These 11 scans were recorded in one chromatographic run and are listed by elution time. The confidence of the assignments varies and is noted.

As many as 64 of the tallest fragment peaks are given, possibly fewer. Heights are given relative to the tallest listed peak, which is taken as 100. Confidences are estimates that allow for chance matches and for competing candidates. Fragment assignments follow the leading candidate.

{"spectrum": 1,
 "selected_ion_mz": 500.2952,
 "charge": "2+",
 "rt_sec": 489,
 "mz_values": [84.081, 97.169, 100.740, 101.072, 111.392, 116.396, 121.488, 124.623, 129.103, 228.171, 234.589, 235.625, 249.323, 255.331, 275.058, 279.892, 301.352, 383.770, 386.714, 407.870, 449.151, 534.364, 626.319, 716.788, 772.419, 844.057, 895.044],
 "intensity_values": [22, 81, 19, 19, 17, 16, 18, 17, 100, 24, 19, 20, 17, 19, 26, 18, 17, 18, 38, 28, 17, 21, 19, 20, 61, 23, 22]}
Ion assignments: [(772.419, "y7"), (386.714, "y7^2+"), (228.171, "b2 +VK"), (129.103, "y1-H2O"), (84.081, "immonium K-NH3")]
Putative peptide: VKPAAEKEK
Posterior probability: 60%

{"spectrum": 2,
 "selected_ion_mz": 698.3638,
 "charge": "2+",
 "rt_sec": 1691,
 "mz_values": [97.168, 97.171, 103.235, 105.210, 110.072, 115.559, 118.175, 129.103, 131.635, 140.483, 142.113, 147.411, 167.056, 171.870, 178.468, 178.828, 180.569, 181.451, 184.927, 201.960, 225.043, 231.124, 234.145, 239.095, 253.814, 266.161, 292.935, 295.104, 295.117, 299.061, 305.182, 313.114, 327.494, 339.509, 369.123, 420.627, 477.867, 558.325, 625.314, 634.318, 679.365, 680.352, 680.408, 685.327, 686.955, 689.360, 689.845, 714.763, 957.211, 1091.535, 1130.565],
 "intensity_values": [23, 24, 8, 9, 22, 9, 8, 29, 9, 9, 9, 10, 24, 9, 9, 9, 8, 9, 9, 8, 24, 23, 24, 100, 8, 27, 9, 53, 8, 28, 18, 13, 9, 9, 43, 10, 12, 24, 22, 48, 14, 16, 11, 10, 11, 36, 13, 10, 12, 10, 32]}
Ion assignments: [(234.145, "y2 +SK"), (305.182, "y3 +A"), (558.325, "y6 +GPV"), (1130.565, "y11"), (634.318, "y12^2+ +H"), (266.161, "b2 +KH"), (625.314, "b12^2+"), (129.103, "y1-H2O"), (689.360, "parent-H2O^2+"), (689.845, "parent-NH3^2+"), (110.072, "immonium H")]
Putative peptide: KHTNLEDGPVASK
Posterior probability: 99%
Monoisotopic mass: 1394.7154 Da
Precursor mass error: -1.7 ppm
Cleavages seen: 6 of 12
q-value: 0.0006
Stretches of unproven order: T3-D7, G8-V10

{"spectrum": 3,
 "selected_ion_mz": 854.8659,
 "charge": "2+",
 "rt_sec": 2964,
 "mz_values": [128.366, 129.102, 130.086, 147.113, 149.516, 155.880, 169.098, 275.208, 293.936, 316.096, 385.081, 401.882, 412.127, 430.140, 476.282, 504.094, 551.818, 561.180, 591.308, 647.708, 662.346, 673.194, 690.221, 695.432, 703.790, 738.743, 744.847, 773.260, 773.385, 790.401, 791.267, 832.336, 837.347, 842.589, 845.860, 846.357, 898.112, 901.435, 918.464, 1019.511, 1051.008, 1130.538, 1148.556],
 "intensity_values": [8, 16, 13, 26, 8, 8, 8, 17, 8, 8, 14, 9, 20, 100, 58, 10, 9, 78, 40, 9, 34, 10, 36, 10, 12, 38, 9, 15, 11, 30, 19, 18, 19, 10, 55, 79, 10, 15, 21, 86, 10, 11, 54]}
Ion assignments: [(147.113, "y1 +K"), (275.208, "y2 +K"), (476.282, "y4 +SN"), (591.308, "y5 +D"), (662.346, "y6 +A"), (790.401, "y7 +Q"), (918.464, "y8 +Q"), (1019.511, "y9 +T"), (1148.556, "y10 +E"), (316.096, "b2 +C(nem)S"), (430.140, "b3 +N"), (561.180, "b4 +M"), (690.221, "b5 +E"), (791.267, "b6 +T"), (129.102, "y1-H2O"), (130.086, "y1-NH3"), (773.385, "y7-NH3"), (901.435, "y8-NH3"), (1130.538, "y10-H2O"), (412.127, "b3-H2O"), (673.194, "b5-NH3"), (773.260, "b6-H2O"), (845.860, "parent-H2O^2+"), (846.357, "parent-NH3^2+")]
Putative peptide: C(nem)SNMETQQADSNKK
Posterior probability: 99%
Monoisotopic mass: 1707.7192 Da
Precursor mass error: -1.2 ppm
Cleavages seen: 11 of 13
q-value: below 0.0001
Stretches of unproven order: C1-S2, S11-N12

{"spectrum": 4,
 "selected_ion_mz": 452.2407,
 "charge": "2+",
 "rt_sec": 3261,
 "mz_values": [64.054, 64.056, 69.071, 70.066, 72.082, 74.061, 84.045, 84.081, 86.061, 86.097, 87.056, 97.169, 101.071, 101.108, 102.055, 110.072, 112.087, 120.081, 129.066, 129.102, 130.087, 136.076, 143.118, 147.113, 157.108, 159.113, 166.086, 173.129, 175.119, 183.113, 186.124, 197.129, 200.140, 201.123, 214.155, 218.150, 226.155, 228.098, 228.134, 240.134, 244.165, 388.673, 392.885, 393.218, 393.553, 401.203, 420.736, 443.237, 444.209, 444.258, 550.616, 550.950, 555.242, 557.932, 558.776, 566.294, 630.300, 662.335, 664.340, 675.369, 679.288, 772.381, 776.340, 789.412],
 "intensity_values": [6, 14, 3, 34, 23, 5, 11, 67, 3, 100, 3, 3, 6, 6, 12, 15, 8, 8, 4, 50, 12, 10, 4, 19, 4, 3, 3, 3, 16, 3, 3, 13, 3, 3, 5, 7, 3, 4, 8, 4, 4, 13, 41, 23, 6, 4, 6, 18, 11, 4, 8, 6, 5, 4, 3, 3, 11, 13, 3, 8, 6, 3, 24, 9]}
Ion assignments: [(147.113, "y1 +K"), (218.150, "y2 +A"), (662.335, "y6"), (129.102, "y1-H2O"), (130.087, "y1-NH3"), (200.140, "y2-H2O"), (201.123, "y2-NH3"), (555.242, "b5-H2O"), (101.071, "a1"), (214.155, "a2"), (443.237, "parent-H2O^2+"), (84.045, "immonium E-H2O"), (84.081, "immonium K-NH3"), (86.097, "immonium L/I"), (101.108, "immonium K"), (102.055, "immonium E")]
Putative peptide: QLSEDLAK
Posterior probability: 90%
Monoisotopic mass: 902.4709 Da
Precursor mass error: -4.5 ppm
Cleavages seen: 3 of 7
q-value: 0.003
Stretches of unproven order: Q1-L2, S3-L6

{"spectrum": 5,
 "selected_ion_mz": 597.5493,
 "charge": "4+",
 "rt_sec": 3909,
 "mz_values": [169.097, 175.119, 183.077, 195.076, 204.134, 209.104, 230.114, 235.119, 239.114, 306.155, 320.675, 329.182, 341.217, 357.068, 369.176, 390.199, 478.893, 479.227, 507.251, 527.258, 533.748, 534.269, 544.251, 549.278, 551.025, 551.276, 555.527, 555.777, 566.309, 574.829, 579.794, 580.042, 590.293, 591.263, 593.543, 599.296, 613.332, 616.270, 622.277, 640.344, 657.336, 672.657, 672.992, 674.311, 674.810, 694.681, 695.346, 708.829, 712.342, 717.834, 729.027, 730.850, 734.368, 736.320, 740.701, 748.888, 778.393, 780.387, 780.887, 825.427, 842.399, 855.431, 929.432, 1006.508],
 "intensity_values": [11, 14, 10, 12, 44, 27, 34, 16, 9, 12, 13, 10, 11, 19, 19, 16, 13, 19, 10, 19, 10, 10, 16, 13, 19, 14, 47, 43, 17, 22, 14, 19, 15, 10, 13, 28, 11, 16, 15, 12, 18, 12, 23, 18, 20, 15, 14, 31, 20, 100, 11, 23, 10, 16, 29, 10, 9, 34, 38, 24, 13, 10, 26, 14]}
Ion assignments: [(204.134, "y2 +GK"), (390.199, "y4 +AD"), (527.258, "y5 +H"), (640.344, "y6 +I"), (320.675, "y6^2+"), (842.399, "y8 +SD"), (929.432, "y9 +S"), (533.748, "y10^2+ +H"), (591.263, "y11^2+ +D"), (717.834, "y14^2+ +PGV"), (478.893, "y14^3+"), (694.681, "y20^3+"), (555.527, "y21^4+ +H"), (169.097, "b2 +AP"), (306.155, "b3 +H"), (549.278, "b6 +ATA"), (712.342, "b7 +Y"), (825.427, "b8 +I"), (708.829, "y14-H2O^2+"), (369.176, "int. PGVD"), (479.227, "y14^3+ isotope"), (555.777, "y21^4+ isotope")]
Putative peptide: APHATAYIKPGVDHSSDIHADGK
Posterior probability: 99%
Monoisotopic mass: 2386.1666 Da
Precursor mass error: +0.6 ppm
Cleavages seen: 14 of 22
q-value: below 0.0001
Stretches of unproven order: A1-P2, A4-A6, P10-V12, S16-D17, A20-D21, G22-K23

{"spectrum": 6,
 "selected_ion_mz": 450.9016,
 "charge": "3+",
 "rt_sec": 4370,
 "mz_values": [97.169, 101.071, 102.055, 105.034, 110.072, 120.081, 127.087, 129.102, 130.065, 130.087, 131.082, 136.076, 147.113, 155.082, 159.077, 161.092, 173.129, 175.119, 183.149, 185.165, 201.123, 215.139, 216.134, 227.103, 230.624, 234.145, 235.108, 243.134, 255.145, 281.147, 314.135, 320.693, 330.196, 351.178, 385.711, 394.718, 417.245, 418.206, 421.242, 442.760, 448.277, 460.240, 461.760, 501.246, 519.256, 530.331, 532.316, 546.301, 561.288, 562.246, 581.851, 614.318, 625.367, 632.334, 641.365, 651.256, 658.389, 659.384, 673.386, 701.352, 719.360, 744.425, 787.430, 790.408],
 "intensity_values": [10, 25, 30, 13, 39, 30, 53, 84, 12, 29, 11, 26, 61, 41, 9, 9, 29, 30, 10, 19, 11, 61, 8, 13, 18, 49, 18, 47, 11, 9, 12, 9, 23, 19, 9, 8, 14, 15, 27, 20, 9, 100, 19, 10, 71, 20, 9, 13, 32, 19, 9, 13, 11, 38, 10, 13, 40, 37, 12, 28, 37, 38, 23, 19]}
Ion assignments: [(147.113, "y1 +K"), (234.145, "y2 +S"), (460.240, "y4 +PE"), (230.624, "y4^2+"), (561.288, "y5 +T"), (281.147, "y5^2+"), (519.256, "b5"), (632.334, "b6 +L"), (790.408, "b8 +SA"), (129.102, "y1-H2O"), (130.087, "y1-NH3"), (216.134, "y2-H2O"), (501.246, "b5-H2O"), (314.135, "int. PES"), (102.055, "immonium E"), (120.081, "immonium F")]
Putative peptide: KGFGELSATPESK
Posterior probability: 99%
Monoisotopic mass: 1349.6827 Da
Precursor mass error: +0.2 ppm
Cleavages seen: 6 of 12
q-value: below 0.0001
Stretches of unproven order: K1-E5, S7-A8, P10-E11

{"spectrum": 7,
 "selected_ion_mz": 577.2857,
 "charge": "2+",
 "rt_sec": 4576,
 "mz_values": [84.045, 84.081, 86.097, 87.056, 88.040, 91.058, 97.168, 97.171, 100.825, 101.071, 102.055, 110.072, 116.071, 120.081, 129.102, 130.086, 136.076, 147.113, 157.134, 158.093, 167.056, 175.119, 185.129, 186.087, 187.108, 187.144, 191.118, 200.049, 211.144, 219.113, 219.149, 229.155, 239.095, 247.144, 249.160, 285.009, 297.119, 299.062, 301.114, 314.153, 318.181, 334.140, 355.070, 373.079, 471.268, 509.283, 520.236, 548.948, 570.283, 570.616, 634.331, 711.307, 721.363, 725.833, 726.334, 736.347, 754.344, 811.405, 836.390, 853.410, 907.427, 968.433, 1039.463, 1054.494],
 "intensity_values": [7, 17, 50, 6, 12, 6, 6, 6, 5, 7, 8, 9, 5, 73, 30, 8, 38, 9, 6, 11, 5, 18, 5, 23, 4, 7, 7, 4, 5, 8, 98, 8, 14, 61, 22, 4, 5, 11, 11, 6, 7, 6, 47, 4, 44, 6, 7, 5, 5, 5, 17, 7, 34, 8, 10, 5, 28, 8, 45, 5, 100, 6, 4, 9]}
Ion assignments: [(175.119, "y1 +R"), (471.268, "y4 +PQA"), (634.331, "y5 +Y"), (721.363, "y6 +S"), (836.390, "y7 +D"), (907.427, "y8 +A"), (1054.494, "y9 +F"), (247.144, "b2 +VF"), (318.181, "b3 +A"), (520.236, "b5 +DS"), (158.093, "y1-NH3"), (219.149, "a2"), (191.118, "int. FA-CO"), (219.113, "int. FA"), (334.140, "int. FAD"), (84.045, "immonium Q-NH3"), (88.040, "immonium D"), (101.071, "immonium Q"), (120.081, "immonium F"), (136.076, "immonium Y")]
Putative peptide: VFADSYPQAR
Posterior probability: 99%
Monoisotopic mass: 1152.5564 Da
Precursor mass error: +0.4 ppm
Cleavages seen: 7 of 9
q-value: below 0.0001
Stretches of unproven order: P7-A9

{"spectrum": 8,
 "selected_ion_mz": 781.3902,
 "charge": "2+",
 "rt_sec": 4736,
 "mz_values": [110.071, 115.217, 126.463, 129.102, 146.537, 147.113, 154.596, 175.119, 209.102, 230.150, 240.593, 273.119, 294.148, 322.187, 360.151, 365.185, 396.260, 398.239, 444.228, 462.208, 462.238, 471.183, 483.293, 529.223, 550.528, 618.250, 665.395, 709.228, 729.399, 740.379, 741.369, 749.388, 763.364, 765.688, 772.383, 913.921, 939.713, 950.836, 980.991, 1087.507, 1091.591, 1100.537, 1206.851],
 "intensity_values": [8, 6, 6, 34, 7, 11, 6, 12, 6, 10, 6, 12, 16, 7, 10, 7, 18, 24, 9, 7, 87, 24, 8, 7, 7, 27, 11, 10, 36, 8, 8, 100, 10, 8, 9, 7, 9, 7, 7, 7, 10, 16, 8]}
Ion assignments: [(147.113, "y1 +K"), (294.148, "y2 +M(ox)"), (365.185, "y3 +A"), (462.238, "y4 +P"), (729.399, "y7 +PAV"), (1091.591, "y10 +FSK"), (471.183, "b5"), (618.250, "b6 +F"), (1100.537, "b11"), (129.102, "y1-H2O"), (230.150, "y2-CH4SO"), (398.239, "y4-CH4SO"), (444.228, "y4-H2O"), (665.395, "y7-CH4SO"), (749.388, "parent-CH4SO^2+"), (772.383, "parent-H2O^2+"), (273.119, "int. SGQ"), (360.151, "int. SSGQ"), (396.260, "int. KPAV")]
Putative peptide: (pyro)-QSSGQFSKPAVPAM(ox)K
Posterior probability: 99%
Monoisotopic mass: 1560.7606 Da
Precursor mass error: +3.3 ppm
Cleavages seen: 7 of 14
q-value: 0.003
Stretches of unproven order: Q1-Q5, S7-K8, P9-V11

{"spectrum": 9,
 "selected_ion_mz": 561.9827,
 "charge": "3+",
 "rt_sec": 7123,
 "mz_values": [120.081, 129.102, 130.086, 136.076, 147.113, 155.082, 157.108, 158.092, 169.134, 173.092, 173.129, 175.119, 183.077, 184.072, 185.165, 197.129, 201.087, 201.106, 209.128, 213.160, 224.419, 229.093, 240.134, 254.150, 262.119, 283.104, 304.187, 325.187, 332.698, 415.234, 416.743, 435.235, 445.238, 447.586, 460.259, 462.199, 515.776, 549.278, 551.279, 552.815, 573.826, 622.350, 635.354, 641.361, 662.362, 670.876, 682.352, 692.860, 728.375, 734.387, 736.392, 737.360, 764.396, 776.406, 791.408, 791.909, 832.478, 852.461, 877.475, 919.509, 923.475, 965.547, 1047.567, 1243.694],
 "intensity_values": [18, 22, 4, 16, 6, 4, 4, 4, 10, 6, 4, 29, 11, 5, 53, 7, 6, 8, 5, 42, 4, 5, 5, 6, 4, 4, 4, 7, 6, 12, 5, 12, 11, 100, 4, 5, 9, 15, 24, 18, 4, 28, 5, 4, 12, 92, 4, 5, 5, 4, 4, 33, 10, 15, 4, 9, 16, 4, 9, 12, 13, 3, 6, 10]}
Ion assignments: [(175.119, "y1 +R"), (304.187, "y5^2+"), (332.698, "y6^2+ +G"), (832.478, "y8 +PA"), (416.743, "y8^2+"), (919.509, "y9 +S"), (460.259, "y9^2+"), (1047.567, "y10 +Q"), (573.826, "y11^2+ +V"), (1243.694, "y12 +P"), (622.350, "y12^2+"), (670.876, "y13^2+ +P"), (447.586, "y13^3+"), (736.392, "y14^2+ +M"), (213.160, "b2 +LV"), (852.461, "b8"), (157.108, "y1-H2O"), (158.092, "y1-NH3"), (515.776, "y10-NH3^2+"), (662.362, "y13-NH3^2+"), (185.165, "a2"), (155.082, "int. GP"), (169.134, "int. PV-CO"), (197.129, "int. PV"), (325.187, "int. PVQ")]
Putative peptide: LVMPPVQSPAGPHVVR
Posterior probability: 99%
Monoisotopic mass: 1682.9290 Da
Precursor mass error: -1.6 ppm
Cleavages seen: 10 of 15
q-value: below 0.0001
Stretches of unproven order: L1-V2, P9-A10, P12-V15

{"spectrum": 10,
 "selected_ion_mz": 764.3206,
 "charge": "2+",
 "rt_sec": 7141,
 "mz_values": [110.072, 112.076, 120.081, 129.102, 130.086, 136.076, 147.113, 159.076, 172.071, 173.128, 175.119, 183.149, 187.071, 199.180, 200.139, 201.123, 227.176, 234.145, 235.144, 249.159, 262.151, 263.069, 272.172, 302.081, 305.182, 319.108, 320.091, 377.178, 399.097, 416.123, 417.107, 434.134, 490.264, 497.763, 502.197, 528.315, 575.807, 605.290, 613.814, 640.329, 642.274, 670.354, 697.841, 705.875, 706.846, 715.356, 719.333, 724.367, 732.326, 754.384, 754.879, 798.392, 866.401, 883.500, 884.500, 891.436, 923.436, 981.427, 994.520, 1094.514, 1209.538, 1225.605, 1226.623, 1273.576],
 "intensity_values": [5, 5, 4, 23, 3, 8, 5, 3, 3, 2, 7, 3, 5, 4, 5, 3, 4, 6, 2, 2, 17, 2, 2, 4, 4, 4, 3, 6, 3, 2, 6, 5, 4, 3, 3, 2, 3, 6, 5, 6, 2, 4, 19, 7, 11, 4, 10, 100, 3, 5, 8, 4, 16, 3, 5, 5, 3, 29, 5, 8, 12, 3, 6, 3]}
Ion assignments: [(175.119, "y1 +R"), (262.151, "y2 +S"), (377.178, "y3 +D"), (490.264, "y4 +L"), (605.290, "y5 +D"), (719.333, "y6 +N"), (866.401, "y7 +F"), (981.427, "y8 +D"), (1094.514, "y9 +L"), (1209.538, "y10 +D"), (172.071, "b2 +NG"), (319.108, "b3 +M(ox)"), (434.134, "b4 +D"), (302.081, "b3-NH3"), (416.123, "b4-H2O"), (417.107, "b4-NH3"), (732.326, "parent-CH4SO^2+"), (320.091, "int. GM(ox)D"), (120.081, "immonium F")]
Putative peptide: NGM(ox)DLDFNDLDSR
Posterior probability: 99%
Monoisotopic mass: 1526.6307 Da
Precursor mass error: -2.7 ppm
Cleavages seen: 11 of 12
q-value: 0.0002
Stretches of unproven order: N1-G2

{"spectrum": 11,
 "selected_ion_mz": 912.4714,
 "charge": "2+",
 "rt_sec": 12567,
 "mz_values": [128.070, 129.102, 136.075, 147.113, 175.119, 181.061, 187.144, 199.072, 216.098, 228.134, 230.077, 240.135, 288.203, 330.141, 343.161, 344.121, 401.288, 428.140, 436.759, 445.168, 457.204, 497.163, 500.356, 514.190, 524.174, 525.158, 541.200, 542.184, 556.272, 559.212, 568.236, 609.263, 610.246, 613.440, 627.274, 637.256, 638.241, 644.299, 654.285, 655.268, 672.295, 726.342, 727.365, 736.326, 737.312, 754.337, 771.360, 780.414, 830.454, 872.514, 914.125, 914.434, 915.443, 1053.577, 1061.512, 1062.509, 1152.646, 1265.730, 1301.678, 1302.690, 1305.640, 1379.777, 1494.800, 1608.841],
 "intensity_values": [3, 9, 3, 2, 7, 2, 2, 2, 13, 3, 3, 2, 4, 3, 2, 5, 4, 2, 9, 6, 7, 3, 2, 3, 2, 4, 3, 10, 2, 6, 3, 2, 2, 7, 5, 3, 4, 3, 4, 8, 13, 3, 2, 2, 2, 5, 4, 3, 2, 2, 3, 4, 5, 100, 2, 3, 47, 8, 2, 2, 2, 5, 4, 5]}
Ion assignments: [(175.119, "y1 +R"), (288.203, "y2 +L"), (401.288, "y3 +I"), (500.356, "y4 +V"), (613.440, "y5 +L"), (1053.577, "y8 +PC(nem)D"), (1152.646, "y9 +V"), (1265.730, "y10 +I"), (1379.777, "y11 +N"), (1494.800, "y12 +D"), (1608.841, "y13 +N"), (216.098, "b2 +SQ"), (330.141, "b3 +N"), (445.168, "b4 +D"), (559.212, "b5 +N"), (672.295, "b6 +I"), (771.360, "b7 +V"), (199.072, "b2-NH3"), (428.140, "b4-NH3"), (541.200, "b5-H2O"), (542.184, "b5-NH3"), (654.285, "b6-H2O"), (655.268, "b6-NH3"), (754.337, "b7-NH3"), (644.299, "a6"), (228.134, "int. NI"), (230.077, "int. ND"), (343.161, "int. DNI"), (344.121, "int. NDN"), (457.204, "int. NDNI")]
Putative peptide: SQNDNIVPC(nem)DLVILR
Posterior probability: 99%
Monoisotopic mass: 1822.9247 Da
Precursor mass error: +1.9 ppm
Cleavages seen: 11 of 14
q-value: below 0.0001
Stretches of unproven order: S1-Q2, P8-D10

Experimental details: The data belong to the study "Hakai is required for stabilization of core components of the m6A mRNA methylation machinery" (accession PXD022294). Organism: Drosophila melanogaster. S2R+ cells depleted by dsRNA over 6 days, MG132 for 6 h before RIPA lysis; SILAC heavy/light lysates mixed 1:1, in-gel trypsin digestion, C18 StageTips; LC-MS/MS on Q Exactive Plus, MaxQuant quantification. Experimental condition: strain: S2R+; material: cells; genotype: control knockdown (lacZ dsRNA). Proteolytic enzyme: trypsin. Spectra were acquired by HCD fragmentation; the instrument was Q Exactive Plus.